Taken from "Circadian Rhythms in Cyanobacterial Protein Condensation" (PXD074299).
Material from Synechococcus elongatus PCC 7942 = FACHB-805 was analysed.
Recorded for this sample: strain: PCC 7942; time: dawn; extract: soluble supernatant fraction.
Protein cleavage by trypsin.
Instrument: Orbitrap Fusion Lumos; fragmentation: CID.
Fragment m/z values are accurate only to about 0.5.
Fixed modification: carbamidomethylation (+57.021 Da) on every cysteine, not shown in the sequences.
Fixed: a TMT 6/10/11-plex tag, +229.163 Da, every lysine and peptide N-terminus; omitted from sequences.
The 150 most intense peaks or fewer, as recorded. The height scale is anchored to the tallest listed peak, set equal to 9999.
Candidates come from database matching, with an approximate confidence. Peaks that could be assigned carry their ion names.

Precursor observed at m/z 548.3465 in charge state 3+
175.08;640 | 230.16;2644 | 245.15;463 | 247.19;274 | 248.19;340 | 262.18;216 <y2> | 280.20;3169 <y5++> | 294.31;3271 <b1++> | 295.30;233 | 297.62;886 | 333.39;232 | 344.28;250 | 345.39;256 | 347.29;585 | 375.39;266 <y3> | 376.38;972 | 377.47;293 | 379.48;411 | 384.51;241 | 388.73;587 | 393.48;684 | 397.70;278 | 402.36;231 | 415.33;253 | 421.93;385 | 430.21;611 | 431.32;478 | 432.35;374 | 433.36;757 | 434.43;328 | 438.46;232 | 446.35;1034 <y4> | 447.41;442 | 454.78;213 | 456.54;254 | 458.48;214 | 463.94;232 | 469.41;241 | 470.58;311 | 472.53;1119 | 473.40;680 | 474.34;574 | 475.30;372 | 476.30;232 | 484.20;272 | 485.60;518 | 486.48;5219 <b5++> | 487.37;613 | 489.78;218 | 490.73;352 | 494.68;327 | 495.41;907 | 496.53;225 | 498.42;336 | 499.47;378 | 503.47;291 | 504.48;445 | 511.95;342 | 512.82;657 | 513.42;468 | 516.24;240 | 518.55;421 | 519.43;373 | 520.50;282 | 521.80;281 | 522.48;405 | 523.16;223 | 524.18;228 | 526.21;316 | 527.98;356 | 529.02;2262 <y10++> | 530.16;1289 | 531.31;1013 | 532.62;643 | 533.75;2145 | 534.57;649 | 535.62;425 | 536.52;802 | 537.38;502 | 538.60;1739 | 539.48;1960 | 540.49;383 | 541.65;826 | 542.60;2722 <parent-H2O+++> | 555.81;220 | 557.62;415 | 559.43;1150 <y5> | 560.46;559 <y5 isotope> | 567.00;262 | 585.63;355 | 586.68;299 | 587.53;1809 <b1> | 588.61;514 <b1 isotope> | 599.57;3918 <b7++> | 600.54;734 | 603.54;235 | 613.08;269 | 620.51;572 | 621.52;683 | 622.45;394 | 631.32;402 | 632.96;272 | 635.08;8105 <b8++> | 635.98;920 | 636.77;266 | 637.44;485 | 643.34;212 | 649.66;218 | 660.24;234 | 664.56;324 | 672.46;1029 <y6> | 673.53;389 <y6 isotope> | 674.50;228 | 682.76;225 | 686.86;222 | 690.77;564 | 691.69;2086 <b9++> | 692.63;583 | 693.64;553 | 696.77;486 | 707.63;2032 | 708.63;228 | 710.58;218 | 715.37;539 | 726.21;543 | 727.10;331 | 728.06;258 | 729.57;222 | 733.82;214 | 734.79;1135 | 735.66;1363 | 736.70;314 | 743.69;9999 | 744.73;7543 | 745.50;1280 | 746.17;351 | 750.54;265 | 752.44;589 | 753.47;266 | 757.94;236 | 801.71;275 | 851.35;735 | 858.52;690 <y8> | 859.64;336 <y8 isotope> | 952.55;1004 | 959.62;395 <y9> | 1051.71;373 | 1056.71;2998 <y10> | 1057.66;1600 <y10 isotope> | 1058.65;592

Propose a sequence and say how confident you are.
KPTGEILAISR, confident, 99%

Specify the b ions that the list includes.
b1, b5, b7, b8 and b9.

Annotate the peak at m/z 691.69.
The signal at m/z 691.69 corresponds to b9++, namely the first 9 residues (KPTGEILAI), charge 2+.

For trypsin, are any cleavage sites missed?
Count: 0.